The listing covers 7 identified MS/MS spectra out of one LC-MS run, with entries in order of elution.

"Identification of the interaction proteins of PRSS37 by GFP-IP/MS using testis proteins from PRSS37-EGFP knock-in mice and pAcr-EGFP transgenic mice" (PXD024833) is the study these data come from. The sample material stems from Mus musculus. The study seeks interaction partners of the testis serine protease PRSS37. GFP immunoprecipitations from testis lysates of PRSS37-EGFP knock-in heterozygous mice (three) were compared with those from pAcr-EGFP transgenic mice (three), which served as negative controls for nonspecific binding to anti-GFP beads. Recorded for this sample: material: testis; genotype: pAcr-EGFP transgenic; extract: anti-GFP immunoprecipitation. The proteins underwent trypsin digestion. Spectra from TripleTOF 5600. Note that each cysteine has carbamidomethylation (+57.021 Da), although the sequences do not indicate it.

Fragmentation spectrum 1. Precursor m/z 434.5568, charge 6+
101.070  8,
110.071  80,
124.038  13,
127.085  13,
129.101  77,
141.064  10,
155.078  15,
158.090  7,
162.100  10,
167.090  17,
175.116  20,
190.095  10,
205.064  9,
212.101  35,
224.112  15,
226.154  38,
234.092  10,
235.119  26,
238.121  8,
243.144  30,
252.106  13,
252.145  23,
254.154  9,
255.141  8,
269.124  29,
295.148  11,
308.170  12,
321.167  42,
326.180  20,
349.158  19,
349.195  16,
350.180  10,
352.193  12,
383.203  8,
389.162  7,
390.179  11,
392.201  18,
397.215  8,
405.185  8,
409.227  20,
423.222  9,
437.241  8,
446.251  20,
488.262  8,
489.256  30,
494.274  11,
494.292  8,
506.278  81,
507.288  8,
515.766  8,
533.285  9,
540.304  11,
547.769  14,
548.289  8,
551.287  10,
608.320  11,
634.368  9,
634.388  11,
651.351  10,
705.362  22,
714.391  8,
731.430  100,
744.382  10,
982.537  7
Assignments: 175.116 (y1); 409.227 (y3); 506.278 (y4); 634.388 (y5); 731.430 (y6); 982.537 (y9); 540.304 (y10 2+); 243.144 (b3); 390.179 (b4); 547.769 (b13 2+); 158.090 (y1-NH3); 295.148 (y2-NH3); 392.201 (y3-NH3); 489.256 (y4-NH3); 714.391 (y6-NH3); 326.180 (b4-CH4SO); 235.119 (b5-H2O 2+); 205.064 (GM(ox) internal); 212.101 (PGG internal); 226.154 (PK internal); 252.106 (GGH internal); 269.124 (PGGG internal); 349.158 (PGGH internal); 494.274 (PKPGGG internal); 110.071 (imm(H))
Interpretation: GGKM(ox)PGGPKPGGGPGM(ox)GAPGGHPKPPHR, probability 85%; else anything else, probability 15%
Calculated monoisotopic mass: 2601.2805 Da; Intensity explained: 56%; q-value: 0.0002; Stretches of unproven order: G1-K3, P5-G13, P14-A18, G20-H22, P26-H27

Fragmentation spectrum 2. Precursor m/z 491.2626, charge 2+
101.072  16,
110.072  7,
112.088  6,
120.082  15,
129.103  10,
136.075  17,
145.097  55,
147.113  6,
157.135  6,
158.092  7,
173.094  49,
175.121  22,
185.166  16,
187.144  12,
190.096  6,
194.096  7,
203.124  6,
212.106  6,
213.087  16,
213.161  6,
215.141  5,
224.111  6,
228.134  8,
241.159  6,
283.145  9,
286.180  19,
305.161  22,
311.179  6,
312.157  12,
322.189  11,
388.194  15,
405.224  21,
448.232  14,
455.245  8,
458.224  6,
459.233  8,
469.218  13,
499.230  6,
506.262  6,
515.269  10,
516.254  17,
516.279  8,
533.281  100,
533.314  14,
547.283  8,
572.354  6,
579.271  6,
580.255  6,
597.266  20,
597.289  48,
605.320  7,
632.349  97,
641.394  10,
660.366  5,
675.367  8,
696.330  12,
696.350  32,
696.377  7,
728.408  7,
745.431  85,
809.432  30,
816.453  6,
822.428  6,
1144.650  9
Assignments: 175.121 (y1); 322.189 (y2); 469.218 (y3); 597.289 (y4); 696.350 (y5); 809.432 (y6); 405.224 (y6 2+); 173.094 (b2); 286.180 (b3); 158.092 (y1-NH3); 305.161 (y2-NH3); 580.255 (y4-NH3); 145.097 (a2); 101.072 (imm(Q)); 112.088 (imm(R-NH3)); 120.082 (imm(F))
Interpretation: TALVQM(ox)FR, probability 99%
Calculated monoisotopic mass: 980.5113 Da; Intensity explained: 35%; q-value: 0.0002; Stretches of unproven order: T1-A2

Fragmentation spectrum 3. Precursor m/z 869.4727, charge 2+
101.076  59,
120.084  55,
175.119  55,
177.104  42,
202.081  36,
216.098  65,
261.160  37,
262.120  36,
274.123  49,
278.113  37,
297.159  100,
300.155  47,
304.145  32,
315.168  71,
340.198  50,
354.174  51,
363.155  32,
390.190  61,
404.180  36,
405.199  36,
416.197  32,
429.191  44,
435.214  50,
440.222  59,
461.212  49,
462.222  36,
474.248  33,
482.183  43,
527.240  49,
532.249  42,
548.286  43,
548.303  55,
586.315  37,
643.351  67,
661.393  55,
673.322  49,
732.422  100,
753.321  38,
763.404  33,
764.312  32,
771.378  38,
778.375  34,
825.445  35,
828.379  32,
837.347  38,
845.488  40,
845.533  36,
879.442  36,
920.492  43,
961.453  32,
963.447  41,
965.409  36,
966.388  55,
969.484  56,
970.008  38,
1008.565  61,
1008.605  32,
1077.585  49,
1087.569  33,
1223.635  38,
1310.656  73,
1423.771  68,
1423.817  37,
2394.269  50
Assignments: 548.303 (y5); 661.393 (y6); 732.422 (y7); 1008.565 (y9); 1423.771 (y13); 315.168 (b3); 297.159 (b3-H2O)
Interpretation: VSQLSSQYLALSNVTK, probability 90%
Calculated monoisotopic mass: 1736.9309 Da; Intensity explained: 17%; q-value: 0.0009; Stretches of unproven order: V1-Q3, L4-Q7, Y8-L9, S12-K16

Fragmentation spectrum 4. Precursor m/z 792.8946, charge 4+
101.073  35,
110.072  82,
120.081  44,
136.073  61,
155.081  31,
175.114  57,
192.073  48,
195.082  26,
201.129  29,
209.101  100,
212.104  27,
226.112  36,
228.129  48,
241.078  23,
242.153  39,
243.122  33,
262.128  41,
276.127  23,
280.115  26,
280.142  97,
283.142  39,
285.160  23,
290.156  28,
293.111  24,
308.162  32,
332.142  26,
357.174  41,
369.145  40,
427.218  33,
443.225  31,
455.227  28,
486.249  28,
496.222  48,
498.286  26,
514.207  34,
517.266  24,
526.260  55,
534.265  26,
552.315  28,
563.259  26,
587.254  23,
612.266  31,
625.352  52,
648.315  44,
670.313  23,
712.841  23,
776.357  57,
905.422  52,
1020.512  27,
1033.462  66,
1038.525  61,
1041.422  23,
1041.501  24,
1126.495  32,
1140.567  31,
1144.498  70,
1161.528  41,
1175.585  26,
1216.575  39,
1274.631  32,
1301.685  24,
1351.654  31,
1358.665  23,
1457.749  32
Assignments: 534.265 (y4); 648.315 (y5); 776.357 (y6); 905.422 (y7); 1033.462 (y8); 1161.528 (y9); 1274.631 (y10); 209.101 (b2); 280.142 (b3); 625.352 (b6); 712.841 (b12 2+); 1144.498 (y9-NH3); 262.128 (b3-H2O); 110.072 (imm(H)); 120.081 (imm(F))
Interpretation: AHAFVVQQREEELQQTLQQEQNMLDR, probability 90%
Calculated monoisotopic mass: 3167.5418 Da; Intensity explained: 34%; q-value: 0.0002; Stretches of unproven order: A1-H2, F4-V6, Q7-E12, L13-T16, M23-R26

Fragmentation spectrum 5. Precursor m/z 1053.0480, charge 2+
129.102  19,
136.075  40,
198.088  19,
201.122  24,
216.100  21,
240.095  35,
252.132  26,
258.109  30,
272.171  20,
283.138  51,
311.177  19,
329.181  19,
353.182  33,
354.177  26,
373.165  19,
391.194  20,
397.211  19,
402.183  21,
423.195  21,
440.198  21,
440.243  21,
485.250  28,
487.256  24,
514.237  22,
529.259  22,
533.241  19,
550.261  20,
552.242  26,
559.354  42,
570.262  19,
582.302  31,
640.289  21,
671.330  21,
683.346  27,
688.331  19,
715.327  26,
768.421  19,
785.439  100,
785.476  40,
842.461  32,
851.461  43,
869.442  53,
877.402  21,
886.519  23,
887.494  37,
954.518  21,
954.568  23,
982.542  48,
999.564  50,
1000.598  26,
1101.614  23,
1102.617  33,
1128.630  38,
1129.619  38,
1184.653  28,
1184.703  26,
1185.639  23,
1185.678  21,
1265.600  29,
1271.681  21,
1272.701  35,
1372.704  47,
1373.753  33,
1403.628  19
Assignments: 559.354 (y5); 785.439 (y7); 999.564 (y9); 1184.653 (y11); 1271.681 (y12); 1372.704 (y13); 258.109 (b2); 768.421 (y7-NH3); 982.542 (y9-NH3); 240.095 (b2-H2O); 353.182 (b3-H2O); 715.327 (b6-H2O); 329.181 (QLS internal); 440.243 (QITP internal)
Interpretation: EQLSQFTSGQITPESLLAR, probability 90%
Calculated monoisotopic mass: 2104.0800 Da; Intensity explained: 28%; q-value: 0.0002; Stretches of unproven order: E1-Q2, L3-F6, G9-Q10, I11-T12, P13-E14, S15-R19

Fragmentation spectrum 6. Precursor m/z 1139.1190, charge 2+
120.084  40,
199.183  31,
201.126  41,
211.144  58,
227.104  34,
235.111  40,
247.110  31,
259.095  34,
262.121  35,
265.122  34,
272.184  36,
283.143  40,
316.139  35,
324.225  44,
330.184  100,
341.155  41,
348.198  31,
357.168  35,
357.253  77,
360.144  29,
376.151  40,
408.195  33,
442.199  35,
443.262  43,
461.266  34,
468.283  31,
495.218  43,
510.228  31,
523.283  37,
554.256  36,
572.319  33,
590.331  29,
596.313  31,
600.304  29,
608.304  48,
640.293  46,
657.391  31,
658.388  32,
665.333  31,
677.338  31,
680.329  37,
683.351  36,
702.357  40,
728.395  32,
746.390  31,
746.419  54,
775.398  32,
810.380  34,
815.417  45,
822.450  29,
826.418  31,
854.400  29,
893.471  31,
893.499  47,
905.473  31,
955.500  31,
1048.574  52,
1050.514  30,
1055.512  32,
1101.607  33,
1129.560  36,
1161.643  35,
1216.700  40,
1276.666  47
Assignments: 357.253 (y3); 746.419 (y6); 893.499 (y7); 1216.700 (y10); 235.111 (b2); 348.198 (b3); 468.283 (y4-NH3); 330.184 (b3-H2O); 443.262 (b4-H2O); 120.084 (imm(F))
Interpretation: FSLILM(ox)PENPILFNFQPLK, probability 90%
Calculated monoisotopic mass: 2276.2279 Da; Intensity explained: 21%; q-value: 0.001; Stretches of unproven order: F1-S2, I4-N9, P10-L12, N14-Q16, P17-K19

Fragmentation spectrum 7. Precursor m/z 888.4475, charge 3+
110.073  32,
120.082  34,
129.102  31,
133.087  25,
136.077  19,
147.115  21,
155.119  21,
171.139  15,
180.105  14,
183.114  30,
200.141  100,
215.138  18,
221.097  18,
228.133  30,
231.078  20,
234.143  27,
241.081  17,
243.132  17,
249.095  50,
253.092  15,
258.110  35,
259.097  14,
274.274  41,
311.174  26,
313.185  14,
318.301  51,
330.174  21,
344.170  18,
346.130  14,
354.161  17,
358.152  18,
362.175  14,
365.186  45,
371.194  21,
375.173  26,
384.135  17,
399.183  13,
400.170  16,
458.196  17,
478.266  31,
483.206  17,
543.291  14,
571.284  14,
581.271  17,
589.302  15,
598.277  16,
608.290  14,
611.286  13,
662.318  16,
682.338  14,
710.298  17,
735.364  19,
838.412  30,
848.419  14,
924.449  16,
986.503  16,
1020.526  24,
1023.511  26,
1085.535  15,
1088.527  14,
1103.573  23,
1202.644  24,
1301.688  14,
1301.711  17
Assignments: 147.115 (y1); 234.143 (y2); 365.186 (y3); 478.266 (y4); 735.364 (y6); 1020.526 (y9); 228.133 (b2); 375.173 (b3); 589.302 (b5); 129.102 (y1-H2O); 1103.573 (y10-CH4SO); 1202.644 (y11-CH4SO); 1301.711 (y12-CH4SO); 1085.535 (y19-H2O 2+); 458.196 (b4-H2O); 571.284 (b5-H2O); 200.141 (a2); 313.185 (AIQ internal); 110.073 (imm(H))
Interpretation: NIM(ox)TLEESVQHVVM(ox)TAIQELMSK, probability 90%
Calculated monoisotopic mass: 2662.3016 Da; Intensity explained: 36%; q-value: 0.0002; Stretches of unproven order: N1-I2, T4-L5, E6-M14, T15-I17, Q18-E19